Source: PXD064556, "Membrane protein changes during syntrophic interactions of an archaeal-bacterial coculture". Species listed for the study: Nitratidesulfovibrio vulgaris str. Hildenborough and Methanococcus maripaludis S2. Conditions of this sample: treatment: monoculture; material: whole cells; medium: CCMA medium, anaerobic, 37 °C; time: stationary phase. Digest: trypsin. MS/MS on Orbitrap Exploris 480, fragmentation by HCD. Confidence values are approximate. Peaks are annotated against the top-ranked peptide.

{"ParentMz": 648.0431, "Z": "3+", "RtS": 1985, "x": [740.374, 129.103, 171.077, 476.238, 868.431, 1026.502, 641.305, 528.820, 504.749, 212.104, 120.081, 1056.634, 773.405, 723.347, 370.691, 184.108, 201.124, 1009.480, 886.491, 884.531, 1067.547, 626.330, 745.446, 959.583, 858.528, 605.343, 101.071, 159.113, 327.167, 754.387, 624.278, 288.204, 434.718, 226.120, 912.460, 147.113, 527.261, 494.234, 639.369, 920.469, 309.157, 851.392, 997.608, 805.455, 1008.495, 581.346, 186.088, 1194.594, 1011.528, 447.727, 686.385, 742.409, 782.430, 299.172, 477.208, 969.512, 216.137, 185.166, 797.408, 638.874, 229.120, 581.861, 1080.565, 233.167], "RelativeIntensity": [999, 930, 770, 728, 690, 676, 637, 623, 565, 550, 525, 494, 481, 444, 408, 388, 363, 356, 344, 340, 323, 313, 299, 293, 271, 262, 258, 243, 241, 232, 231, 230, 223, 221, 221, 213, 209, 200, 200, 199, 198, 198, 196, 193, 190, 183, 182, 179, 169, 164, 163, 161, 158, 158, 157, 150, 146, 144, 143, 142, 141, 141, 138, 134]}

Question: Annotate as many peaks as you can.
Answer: y1-H2O at 129.103, y1 at 147.113, b2 at 201.124, y9^2+ at 528.820, y12^2+ at 686.385, y6 at 745.446, b7 at 773.405, y7 at 858.528, b8 at 886.491, y8 at 959.583, y9 at 1056.634

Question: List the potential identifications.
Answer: ISKIESDLPTIDELLKK
Match confidence: almost certain, 99%

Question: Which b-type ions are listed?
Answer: b2, b7 and b8.

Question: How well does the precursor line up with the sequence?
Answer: The m/z calculates to 648.0417, so the error is +2.1 ppm.

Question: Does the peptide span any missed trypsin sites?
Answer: 2 skipped, after K3 and K16.